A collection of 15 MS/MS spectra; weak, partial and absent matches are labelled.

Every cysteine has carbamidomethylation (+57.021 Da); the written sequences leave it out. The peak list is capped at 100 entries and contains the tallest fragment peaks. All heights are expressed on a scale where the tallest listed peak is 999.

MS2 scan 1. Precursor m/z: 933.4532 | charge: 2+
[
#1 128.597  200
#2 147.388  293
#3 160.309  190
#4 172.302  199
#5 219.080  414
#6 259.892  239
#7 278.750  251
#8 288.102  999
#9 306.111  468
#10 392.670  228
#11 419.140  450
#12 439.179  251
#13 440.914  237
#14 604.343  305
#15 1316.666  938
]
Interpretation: SMSMLLEEVNQTNIEK
Chance of being right: 0.60
Other contenders: none of these, 0.40
Assignments: b2+ 219.080, b3-H2O+ 288.102, b3+ 306.111, b4-H2O+ 419.140, y11+ 1316.666

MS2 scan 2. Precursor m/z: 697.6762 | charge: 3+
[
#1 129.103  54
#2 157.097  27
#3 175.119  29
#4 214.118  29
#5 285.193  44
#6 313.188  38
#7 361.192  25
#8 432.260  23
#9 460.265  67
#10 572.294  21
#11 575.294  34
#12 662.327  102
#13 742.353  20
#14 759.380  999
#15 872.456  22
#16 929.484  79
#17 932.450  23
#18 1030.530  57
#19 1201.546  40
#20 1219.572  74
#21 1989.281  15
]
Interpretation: GVGVFGTDAQETGIPSDVWR
Chance of being right: 0.99
PTMs: none; Taxon: Trichoplusia ni
Assignments: a2+ 129.103, b2+ 157.097, y1+ 175.119, b3+ 214.118, a4+ 285.193, b4+ 313.188, y2+ 361.192, y3+ 460.265, y4+ 575.294, y5+ 662.327, y6-NH3+ 742.353, y6+ 759.380, y7+ 872.456, y8+ 929.484, b10+ 932.450, y9+ 1030.530, b13-H2O+ 1201.546, b13+ 1219.572

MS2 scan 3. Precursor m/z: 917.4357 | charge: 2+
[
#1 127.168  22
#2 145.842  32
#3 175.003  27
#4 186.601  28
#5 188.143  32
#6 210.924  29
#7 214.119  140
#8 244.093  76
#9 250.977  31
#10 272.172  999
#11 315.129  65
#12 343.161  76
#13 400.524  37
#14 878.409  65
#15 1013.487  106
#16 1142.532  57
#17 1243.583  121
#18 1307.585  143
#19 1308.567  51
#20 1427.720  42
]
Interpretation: VNEALTEAQSLM(ox)SGDPR
Chance of being right: 0.90
PTMs: oxidation on M12; Taxon: Trichoplusia ni
Assignments: b2+ 214.119, int NE 244.093, y2+ 272.172, int NEA 315.129, b3+ 343.161, y8+ 878.409, y12-CH4SO+ 1243.583, y12+ 1307.585, y14-CH4SO+ 1427.720

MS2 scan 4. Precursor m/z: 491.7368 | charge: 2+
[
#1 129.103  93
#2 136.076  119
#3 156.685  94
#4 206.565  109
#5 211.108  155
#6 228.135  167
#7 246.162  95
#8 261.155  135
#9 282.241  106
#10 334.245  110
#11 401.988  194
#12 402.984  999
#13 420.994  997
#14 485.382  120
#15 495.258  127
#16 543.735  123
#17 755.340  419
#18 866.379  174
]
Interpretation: VQEMYANK
Chance of being right: 0.90
PTMs: none; Taxon: Trichoplusia ni
Assignments: y1-H2O+ 129.103, imm Y 136.076, b2-NH3+ 211.108, b2+ 228.135, y2+ 261.155, y4+ 495.258, y6+ 755.340, y7-NH3+ 866.379

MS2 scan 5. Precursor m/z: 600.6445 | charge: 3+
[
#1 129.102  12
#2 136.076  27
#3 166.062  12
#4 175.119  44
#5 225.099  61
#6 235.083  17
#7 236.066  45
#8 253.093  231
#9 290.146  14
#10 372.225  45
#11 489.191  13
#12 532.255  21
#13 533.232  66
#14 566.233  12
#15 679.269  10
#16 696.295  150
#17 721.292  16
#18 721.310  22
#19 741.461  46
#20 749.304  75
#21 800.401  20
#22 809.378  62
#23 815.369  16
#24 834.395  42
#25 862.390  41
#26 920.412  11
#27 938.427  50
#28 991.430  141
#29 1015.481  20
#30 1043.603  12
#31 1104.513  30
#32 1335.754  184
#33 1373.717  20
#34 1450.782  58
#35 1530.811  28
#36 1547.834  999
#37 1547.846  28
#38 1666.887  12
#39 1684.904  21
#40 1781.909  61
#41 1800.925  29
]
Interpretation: DHPDFQYRPGTVVIR
Chance of being right: 0.90
PTMs: none
Assignments: imm Y 136.076, y1+ 175.119, a2+ 225.099, b2-H2O+ 235.083, b2+ 253.093, y7+ 741.461, y9-NH3+ 1043.603, y11+ 1335.754, y12+ 1450.782, y13-NH3+ 1530.811, y13+ 1547.834, y14-H2O+ 1666.887, y14+ 1684.904

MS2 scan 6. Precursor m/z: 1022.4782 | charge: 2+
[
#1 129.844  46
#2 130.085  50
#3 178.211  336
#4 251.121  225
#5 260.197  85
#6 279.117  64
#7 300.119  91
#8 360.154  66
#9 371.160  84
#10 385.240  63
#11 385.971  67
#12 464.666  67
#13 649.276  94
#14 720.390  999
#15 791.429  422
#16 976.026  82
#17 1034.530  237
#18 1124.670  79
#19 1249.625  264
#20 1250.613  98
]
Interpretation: MFSETAQSQGWAPDFTLK
Chance of being right: 0.90
PTMs: none; Taxon: Trichoplusia ni
Assignments: y1-NH3+ 130.085, a2+ 251.121, y2+ 260.197, b2+ 279.117, int PDF 360.154, y6+ 720.390, y7+ 791.429, y9+ 1034.530, y11+ 1249.625

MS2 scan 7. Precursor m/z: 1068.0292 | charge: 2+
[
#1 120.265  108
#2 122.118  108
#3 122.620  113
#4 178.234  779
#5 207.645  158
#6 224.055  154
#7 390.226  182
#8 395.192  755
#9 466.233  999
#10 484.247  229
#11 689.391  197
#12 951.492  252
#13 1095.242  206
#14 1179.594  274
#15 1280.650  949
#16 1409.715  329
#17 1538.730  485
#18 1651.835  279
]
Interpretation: (pyro)-QTISALEETLDFDRDGLTK
Chance of being right: 0.90
PTMs: cyclisation to pyroglutamate on the N-terminus
Assignments: b4-H2O+ 395.192, b5-H2O+ 466.233, b5+ 484.247, y6+ 689.391, y8+ 951.492, y10+ 1179.594, y11+ 1280.650, y12+ 1409.715, y13+ 1538.730, y14+ 1651.835

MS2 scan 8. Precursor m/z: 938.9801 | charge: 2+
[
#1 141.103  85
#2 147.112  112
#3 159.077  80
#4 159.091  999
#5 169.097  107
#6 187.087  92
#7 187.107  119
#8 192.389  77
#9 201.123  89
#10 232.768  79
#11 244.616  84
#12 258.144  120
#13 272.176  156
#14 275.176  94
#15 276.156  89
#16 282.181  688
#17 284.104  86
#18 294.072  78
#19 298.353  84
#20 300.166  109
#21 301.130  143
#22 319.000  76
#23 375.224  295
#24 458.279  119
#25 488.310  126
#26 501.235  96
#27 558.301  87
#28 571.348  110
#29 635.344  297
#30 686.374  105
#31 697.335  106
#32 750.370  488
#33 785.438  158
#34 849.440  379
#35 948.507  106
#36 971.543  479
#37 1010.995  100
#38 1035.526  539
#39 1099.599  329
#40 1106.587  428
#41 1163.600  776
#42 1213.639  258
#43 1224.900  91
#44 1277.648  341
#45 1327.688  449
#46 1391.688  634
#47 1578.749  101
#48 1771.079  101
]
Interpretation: VSLWNNGASVVDM(ox)LVEK
Chance of being right: 0.99
PTMs: oxidation on M13; Taxon: Trichoplusia ni
Assignments: y1+ 147.112, int AS 159.077, imm W 159.091, b2-H2O+ 169.097, b2+ 187.107, int SL 201.123, y2-H2O+ 258.144, y2+ 276.156, b3-H2O+ 282.181, int WN 301.130, y3+ 375.224, y4+ 488.310, y5-CH4SO+ 571.348, y5+ 635.344, y6-CH4SO+ 686.374, b6-NH3+ 697.335, y6+ 750.370, y7-CH4SO+ 785.438, y7+ 849.440, y8+ 948.507, y9-CH4SO+ 971.543, y11-CH4SO+ 1099.599, y10+ 1106.587, y11+ 1163.600, y12-CH4SO+ 1213.639, y12+ 1277.648, y13-CH4SO+ 1327.688, y13+ 1391.688

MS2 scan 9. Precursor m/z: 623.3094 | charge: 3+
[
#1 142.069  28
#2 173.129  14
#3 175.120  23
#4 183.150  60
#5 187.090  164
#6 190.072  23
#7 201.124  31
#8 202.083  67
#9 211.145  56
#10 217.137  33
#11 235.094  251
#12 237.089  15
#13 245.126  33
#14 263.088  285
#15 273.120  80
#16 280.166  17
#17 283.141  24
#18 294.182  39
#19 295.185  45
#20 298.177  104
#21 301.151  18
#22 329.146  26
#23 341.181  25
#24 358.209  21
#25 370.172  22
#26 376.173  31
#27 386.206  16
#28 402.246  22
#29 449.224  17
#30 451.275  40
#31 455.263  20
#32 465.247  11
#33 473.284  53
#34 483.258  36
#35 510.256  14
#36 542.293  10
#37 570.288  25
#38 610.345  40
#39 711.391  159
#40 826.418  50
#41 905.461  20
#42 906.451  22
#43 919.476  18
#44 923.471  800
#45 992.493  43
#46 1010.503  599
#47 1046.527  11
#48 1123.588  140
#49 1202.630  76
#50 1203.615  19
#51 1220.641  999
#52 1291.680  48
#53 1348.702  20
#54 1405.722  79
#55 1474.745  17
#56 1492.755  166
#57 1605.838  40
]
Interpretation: MMISGGAPLSPDTHAQVR
Chance of being right: 0.99
PTMs: none; Taxon: Trichoplusia ni
Assignments: int IS-CO 173.129, y1+ 175.120, int PL-CO 183.150, int IS 201.124, int SGG 202.083, int PL 211.145, a2+ 235.094, b2+ 263.088, int SGGA 273.120, int PLS-H2O 280.166, int GGAP 283.141, int PLS 298.177, b3+ 376.173, y3+ 402.246, y4+ 473.284, int PLSPD 510.256, y5+ 610.345, y6+ 711.391, y7+ 826.418, y8-H2O+ 905.461, y8-NH3+ 906.451, y8+ 923.471, y9-H2O+ 992.493, y9+ 1010.503, y10+ 1123.588, y11-H2O+ 1202.630, y11-NH3+ 1203.615, y11+ 1220.641, y12+ 1291.680, y13+ 1348.702, y14+ 1405.722, y15-H2O+ 1474.745, y15+ 1492.755, y16+ 1605.838

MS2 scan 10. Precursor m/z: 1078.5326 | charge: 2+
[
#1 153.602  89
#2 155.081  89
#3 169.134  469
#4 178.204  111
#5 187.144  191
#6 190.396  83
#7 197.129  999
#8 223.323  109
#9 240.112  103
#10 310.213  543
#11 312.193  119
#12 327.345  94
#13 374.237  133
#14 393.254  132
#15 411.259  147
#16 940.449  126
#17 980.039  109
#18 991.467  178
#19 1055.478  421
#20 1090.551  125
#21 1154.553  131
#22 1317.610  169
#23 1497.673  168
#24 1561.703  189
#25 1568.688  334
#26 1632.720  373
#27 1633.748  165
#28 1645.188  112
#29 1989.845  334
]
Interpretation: TLPVIADEYVDM(ox)NFGTGAVK
Chance of being right: 0.90
PTMs: oxidation on M12; Taxon: Trichoplusia ni
Assignments: a2+ 187.144, b2-H2O+ 197.129, int LPV 310.213, b3+ 312.193, y4+ 374.237, b4-H2O+ 393.254, b4+ 411.259, y9+ 940.449, y10+ 1055.478, y11-CH4SO+ 1090.551, y11+ 1154.553, y12+ 1317.610, y14-CH4SO+ 1497.673, y14+ 1561.703, y15+ 1632.720

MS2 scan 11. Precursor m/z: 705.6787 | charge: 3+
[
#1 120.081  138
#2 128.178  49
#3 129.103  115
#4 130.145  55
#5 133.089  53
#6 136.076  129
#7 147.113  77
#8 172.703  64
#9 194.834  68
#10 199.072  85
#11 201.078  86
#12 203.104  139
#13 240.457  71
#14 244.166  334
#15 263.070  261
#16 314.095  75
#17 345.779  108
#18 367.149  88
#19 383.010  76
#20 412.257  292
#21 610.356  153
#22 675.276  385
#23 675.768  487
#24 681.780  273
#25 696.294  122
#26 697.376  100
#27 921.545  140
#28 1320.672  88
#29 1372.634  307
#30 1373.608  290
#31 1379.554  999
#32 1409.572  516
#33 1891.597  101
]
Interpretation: M(ox)DAFNSIHDFPTLPTPAPK
Chance of being right: 0.90
PTMs: oxidation on M1; Taxon: Trichoplusia ni
Assignments: imm F 120.081, y1-H2O+ 129.103, y1+ 147.113, b2-CH4SO+ 199.072, y2+ 244.166, b2+ 263.070, y4+ 412.257, y6+ 610.356, y9+ 921.545

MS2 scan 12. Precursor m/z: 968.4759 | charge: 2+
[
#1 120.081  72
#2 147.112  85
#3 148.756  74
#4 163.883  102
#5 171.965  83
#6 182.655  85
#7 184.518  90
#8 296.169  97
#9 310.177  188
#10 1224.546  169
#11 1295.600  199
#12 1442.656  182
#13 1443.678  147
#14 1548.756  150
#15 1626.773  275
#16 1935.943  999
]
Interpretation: (pyro)-QRDEAEGVINEAFLAYK
Chance of being right: 0.90
PTMs: cyclisation to pyroglutamate on the N-terminus; Taxon: Trichoplusia ni
Assignments: imm F 120.081, y1+ 147.112, y2+ 310.177, b11+ 1224.546, b12+ 1295.600, b13+ 1442.656, b15+ 1626.773, precursor+ 1935.943

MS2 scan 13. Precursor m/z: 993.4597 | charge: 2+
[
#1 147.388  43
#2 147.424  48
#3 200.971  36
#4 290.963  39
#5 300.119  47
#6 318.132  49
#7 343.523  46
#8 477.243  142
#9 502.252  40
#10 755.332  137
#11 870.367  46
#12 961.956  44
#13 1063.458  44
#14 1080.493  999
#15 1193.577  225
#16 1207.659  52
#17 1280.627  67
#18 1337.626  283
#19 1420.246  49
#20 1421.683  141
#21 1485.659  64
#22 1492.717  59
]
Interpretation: STELAM(ox)GSLPIDYDQSSR
Chance of being right: 0.99
PTMs: oxidation on M6; Taxon: Trichoplusia ni
Assignments: b3-H2O+ 300.119, b3+ 318.132, y4+ 477.243, b5+ 502.252, y6+ 755.332, y7+ 870.367, y9-NH3+ 1063.458, y9+ 1080.493, y10+ 1193.577, y11+ 1280.627, y12+ 1337.626

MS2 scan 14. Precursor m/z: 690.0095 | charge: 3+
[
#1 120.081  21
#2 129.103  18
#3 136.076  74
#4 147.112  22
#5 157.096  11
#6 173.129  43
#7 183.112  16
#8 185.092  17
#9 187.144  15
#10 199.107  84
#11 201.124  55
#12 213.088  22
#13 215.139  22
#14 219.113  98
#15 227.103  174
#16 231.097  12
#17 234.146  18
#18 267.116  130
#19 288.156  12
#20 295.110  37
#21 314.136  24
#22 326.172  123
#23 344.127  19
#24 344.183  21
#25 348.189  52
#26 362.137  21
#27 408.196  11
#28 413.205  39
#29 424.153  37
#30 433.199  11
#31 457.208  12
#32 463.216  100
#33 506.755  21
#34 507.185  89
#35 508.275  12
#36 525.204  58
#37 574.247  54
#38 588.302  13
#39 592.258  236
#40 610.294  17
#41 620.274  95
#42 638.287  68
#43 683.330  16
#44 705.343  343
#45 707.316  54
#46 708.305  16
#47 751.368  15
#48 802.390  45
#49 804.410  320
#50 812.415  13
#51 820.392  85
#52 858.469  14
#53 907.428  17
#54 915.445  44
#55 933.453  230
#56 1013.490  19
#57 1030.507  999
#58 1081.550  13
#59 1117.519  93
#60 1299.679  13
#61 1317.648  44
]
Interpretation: YMETIISLSPEVLEDNSK
Chance of being right: 0.98
PTMs: none; Taxon: Trichoplusia ni
Assignments: y1-H2O+ 129.103, imm Y 136.076, y1+ 147.112, int SP-CO 157.096, int IS-CO 173.129, int IS-H2O 183.112, int SP 185.092, int TI-CO 187.144, int PE-CO 199.107, int IS 201.124, int ET-H2O 213.088, int TI 215.139, int PE 227.103, int ET 231.097, y2+ 234.146, a2+ 267.116, int SLS 288.156, b2+ 295.110, int SPE 314.136, int PEV 326.172, int MET-H2O 344.127, int ETI 344.183, y3+ 348.189, int MET 362.137, int SPEV 413.205, b3+ 424.153, y4+ 463.216, y9-H2O++ 506.755, b4-H2O+ 507.185, b4+ 525.204, y5-H2O+ 574.247, y5+ 592.258, a5+ 610.294, b5-H2O+ 620.274, b5+ 638.287, int PEVLED 683.330, y6+ 705.343, b6+ 751.368, y7+ 804.410, b7-H2O+ 820.392, y8-H2O+ 915.445, y8+ 933.453, y9-NH3+ 1013.490, y9+ 1030.507, y12+ 1317.648

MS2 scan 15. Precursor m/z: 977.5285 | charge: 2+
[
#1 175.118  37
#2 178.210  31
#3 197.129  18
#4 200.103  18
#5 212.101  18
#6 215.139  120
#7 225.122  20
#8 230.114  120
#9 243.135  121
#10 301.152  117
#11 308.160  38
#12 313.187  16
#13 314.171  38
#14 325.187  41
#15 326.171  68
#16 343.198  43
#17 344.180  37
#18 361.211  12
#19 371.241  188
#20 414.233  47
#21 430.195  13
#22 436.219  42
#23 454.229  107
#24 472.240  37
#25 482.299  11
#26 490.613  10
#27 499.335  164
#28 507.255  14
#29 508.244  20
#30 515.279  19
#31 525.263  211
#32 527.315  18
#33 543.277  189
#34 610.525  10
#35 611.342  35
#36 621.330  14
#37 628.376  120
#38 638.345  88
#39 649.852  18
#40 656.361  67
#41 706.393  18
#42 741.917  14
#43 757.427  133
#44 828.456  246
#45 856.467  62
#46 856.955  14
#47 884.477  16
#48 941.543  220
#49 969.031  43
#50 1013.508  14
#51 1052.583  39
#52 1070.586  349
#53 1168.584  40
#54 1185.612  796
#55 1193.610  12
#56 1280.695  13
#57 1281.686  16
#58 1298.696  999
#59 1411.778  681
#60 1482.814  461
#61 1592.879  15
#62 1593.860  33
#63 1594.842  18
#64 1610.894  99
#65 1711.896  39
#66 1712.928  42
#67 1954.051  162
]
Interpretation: ELTQALLDELAEEKPVR
Chance of being right: 0.99
PTMs: none; Taxon: Trichoplusia ni
Assignments: y1+ 175.118, int PV 197.129, int QA 200.103, int TQ-H2O 212.101, a2+ 215.139, b2-H2O+ 225.122, int TQ 230.114, b2+ 243.135, int TQA 301.152, int QAL 313.187, int ELA 314.171, int LTQ-H2O 325.187, b3-H2O+ 326.171, int LTQ 343.198, b3+ 344.180, y3+ 371.241, int LTQA 414.233, b4-H2O+ 454.229, b4+ 472.240, y4+ 499.335, a5+ 515.279, b5-H2O+ 525.263, b5+ 543.277, y5-NH3+ 611.342, y5+ 628.376, b6-H2O+ 638.345, y11++ 649.852, b6+ 656.361, y12++ 706.393, y13++ 741.917, y6+ 757.427, y7+ 828.456, y15++ 856.467, b8+ 884.477, y8+ 941.543, b9+ 1013.508, y9-H2O+ 1052.583, y9+ 1070.586, y10-NH3+ 1168.584, y10+ 1185.612, y11-H2O+ 1280.695, y11-NH3+ 1281.686, y11+ 1298.696, y12+ 1411.778, y13+ 1482.814, y14-H2O+ 1592.879, y14-NH3+ 1593.860, y14+ 1610.894, precursor+ 1954.051

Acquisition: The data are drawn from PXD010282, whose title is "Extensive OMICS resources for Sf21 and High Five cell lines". The study covers Spodoptera frugiperda and Trichoplusia ni. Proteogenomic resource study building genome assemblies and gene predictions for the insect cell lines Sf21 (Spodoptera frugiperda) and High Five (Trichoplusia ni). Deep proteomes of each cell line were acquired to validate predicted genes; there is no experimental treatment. Cleavage enzyme: trypsin. Fragment peaks have been charge-reduced to 1+ wherever their charge could be determined.